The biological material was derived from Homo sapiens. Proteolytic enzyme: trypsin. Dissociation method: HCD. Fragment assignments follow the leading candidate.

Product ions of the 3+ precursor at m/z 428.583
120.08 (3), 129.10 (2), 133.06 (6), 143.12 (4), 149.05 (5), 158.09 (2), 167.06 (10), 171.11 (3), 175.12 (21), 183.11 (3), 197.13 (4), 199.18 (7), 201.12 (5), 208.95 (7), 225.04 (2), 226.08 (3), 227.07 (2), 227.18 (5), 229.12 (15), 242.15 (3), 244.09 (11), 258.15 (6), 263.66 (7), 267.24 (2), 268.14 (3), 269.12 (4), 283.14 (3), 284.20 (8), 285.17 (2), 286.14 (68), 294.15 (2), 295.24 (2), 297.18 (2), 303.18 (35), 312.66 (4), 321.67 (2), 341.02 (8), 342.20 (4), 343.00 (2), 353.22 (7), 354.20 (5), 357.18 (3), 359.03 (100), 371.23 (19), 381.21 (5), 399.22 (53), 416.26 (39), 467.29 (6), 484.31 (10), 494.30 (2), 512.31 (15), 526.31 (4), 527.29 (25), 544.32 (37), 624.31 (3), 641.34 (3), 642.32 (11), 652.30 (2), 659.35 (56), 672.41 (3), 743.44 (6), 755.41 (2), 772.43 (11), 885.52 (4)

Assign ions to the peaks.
[(175.12, "y1"), (303.18, "y2"), (416.26, "y3"), (544.32, "y4"), (659.35, "y5"), (772.43, "y6"), (885.52, "y7"), (229.12, "b2"), (286.14, "b3"), (399.22, "b4"), (512.31, "b5"), (158.09, "y1-NH3"), (285.17, "y2-H2O"), (526.31, "y4-H2O"), (527.29, "y4-NH3"), (641.34, "y5-H2O"), (642.32, "y5-NH3"), (321.67, "y5-NH3++"), (755.41, "y6-NH3"), (381.21, "b4-H2O"), (494.30, "b5-H2O"), (201.12, "a2"), (258.15, "a3"), (371.23, "a4"), (484.31, "a5"), (143.12, "internal GL-CO"), (171.11, "internal GL"), (199.18, "internal LL-CO"), (227.18, "internal LL"), (242.15, "internal QI"), (244.09, "internal DQ"), (284.20, "internal GLL"), (342.20, "internal LID"), (357.18, "internal IDQ")]

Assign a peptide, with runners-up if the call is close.
IDGLLIDQIQR (prob. 0.99)

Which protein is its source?
Small ribosomal subunit protein mS22 (MRPS22, P82650), residues 281 to 291.

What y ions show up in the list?
y1, y2, y3, y4, y5, y6 and y7.